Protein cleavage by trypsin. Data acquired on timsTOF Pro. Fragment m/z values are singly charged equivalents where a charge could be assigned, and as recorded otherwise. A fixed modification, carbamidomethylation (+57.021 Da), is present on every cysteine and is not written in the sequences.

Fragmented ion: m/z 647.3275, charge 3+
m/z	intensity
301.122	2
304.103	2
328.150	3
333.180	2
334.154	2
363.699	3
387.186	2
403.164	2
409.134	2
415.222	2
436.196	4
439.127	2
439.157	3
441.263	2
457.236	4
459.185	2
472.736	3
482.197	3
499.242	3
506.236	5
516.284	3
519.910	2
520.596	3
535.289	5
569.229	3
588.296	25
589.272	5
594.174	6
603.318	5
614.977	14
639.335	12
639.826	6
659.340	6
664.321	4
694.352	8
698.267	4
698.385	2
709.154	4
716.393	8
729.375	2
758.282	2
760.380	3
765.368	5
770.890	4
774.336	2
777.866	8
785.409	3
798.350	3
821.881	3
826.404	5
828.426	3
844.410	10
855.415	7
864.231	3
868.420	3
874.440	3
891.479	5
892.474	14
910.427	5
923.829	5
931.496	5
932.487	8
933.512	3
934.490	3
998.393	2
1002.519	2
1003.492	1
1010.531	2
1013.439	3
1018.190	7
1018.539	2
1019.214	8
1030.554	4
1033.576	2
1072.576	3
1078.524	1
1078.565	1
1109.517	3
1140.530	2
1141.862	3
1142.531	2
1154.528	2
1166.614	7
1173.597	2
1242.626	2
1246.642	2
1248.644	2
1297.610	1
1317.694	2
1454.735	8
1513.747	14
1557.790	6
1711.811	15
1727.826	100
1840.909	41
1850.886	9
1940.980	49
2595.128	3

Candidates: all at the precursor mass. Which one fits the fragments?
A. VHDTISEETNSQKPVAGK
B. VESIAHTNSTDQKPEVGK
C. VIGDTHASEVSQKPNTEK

Best fit: C
The counts of b and y ions that match are 1 for A, 1 for B and 11 for C.

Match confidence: confident, 99%
Peaks accounted for: 588.296 y5; 716.393 y6; 931.496 y8; 1030.554 y9; 1246.642 y11; 659.340 y12++; 1454.735 y13; 1727.826 y16; 1840.909 y17; 694.352 b7; 910.427 b9; 698.385 y6-H2O; 457.236 y8-H2O++; 855.415 y16-H2O++; 1078.524 b11-H2O; 387.186 IGDT internal